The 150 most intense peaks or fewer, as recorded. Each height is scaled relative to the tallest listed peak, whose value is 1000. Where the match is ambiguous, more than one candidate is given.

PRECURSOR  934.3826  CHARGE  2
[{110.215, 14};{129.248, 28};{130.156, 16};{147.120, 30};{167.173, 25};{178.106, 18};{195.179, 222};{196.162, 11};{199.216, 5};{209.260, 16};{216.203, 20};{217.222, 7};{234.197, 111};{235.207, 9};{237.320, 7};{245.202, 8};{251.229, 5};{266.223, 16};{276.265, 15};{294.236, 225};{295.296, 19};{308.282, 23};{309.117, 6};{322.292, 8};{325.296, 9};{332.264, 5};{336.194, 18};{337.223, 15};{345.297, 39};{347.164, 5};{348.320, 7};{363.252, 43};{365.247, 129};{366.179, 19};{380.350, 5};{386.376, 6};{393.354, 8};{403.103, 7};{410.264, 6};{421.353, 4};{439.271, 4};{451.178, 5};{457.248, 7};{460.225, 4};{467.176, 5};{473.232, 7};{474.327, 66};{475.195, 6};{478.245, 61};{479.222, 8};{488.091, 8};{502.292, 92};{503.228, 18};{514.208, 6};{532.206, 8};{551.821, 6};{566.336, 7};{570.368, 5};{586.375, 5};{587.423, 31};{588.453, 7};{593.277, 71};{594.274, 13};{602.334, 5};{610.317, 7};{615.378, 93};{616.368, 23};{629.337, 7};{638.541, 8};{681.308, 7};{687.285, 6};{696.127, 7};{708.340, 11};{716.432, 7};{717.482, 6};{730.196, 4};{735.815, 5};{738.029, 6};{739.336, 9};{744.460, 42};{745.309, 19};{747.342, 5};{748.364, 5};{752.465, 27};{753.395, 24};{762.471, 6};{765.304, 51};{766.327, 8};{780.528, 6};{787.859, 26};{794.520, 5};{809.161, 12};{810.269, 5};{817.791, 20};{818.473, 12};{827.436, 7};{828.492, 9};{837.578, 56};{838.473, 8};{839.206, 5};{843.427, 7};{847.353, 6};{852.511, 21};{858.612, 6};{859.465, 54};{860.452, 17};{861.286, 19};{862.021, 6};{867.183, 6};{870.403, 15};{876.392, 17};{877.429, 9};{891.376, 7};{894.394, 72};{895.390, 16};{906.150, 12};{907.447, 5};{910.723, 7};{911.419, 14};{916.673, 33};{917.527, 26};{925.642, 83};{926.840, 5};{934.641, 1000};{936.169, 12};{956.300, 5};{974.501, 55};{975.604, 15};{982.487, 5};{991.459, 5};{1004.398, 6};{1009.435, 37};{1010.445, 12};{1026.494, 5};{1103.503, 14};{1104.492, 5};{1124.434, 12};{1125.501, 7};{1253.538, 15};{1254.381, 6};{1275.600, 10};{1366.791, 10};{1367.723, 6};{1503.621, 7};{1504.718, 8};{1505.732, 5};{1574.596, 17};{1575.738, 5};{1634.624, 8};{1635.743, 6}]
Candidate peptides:
#1 GHVAHLEDDEGDDDESK - 0.60
Neutral mass: 1866.751 Da
Fragment matches: y7+ (765.30), y14+ (1574.60), b15+ (1634.62)

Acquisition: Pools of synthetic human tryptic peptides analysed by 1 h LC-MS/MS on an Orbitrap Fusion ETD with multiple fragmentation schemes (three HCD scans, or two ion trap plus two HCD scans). Sample conditions: run type: standard. Acquired with HCD fragmentation. The sample consists of synthetic peptides.